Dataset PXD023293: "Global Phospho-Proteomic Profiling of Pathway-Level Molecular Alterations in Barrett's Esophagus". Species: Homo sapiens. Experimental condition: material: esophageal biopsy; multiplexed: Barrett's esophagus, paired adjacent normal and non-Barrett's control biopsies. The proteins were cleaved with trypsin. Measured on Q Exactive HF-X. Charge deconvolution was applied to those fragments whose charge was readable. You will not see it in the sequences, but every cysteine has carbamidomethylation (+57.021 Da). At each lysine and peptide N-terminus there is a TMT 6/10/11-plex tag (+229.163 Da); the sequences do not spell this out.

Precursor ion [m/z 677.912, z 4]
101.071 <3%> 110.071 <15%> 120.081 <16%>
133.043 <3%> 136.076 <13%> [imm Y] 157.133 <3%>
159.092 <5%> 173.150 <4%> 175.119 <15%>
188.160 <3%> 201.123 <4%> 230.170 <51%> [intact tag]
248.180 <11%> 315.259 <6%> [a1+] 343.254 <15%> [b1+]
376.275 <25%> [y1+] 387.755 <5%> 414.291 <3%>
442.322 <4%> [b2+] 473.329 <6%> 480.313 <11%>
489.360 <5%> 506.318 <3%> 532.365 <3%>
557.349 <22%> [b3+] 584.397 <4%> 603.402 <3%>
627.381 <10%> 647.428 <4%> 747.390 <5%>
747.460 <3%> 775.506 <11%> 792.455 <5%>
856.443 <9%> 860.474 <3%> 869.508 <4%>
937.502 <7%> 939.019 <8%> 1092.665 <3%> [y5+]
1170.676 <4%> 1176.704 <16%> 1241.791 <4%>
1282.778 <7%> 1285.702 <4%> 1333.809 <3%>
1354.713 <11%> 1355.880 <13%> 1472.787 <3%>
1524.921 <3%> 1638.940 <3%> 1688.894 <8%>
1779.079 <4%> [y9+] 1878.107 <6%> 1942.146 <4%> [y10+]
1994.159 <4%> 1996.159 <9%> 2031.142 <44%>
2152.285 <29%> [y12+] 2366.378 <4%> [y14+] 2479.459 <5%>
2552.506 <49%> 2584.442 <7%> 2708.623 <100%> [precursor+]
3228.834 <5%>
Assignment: LVDPLYSIKEKETEK
Match confidence: 99%
Elemental formula: C113[13C]16H214N22[15N]4O35; Calculated mass: 2707.6183 Da; Matched intensity: 41%; Bonds covered: 7 of 14; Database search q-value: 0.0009; Protein: Glucosamine-6-phosphate deaminase 1 (GNPDA1, P46926); Location: 265-279; Precursor neutral mass: 2707.619 Da; Residues whose order the peaks leave open: P4-L5, S7-E10, K11-E14